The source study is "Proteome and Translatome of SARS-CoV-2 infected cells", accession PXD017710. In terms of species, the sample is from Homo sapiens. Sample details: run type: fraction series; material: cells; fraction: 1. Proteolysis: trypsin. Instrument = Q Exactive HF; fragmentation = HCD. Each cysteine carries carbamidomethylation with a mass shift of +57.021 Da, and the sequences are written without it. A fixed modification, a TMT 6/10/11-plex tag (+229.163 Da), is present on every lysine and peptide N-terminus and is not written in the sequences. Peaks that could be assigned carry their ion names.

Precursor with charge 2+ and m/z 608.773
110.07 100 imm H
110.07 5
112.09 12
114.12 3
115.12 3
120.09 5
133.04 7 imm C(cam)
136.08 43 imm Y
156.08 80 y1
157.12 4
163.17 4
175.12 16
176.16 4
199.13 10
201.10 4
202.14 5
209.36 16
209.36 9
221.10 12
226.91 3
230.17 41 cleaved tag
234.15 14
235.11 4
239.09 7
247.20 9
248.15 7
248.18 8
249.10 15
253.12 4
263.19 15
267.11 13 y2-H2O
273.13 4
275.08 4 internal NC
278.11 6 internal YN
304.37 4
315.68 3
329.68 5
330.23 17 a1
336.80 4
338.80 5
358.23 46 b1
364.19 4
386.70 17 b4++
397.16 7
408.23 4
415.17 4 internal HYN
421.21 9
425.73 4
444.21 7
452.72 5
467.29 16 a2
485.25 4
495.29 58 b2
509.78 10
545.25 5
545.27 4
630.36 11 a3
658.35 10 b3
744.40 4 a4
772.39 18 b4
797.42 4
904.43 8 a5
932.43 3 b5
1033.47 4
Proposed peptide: QHYNCEH
P(correct): 95%
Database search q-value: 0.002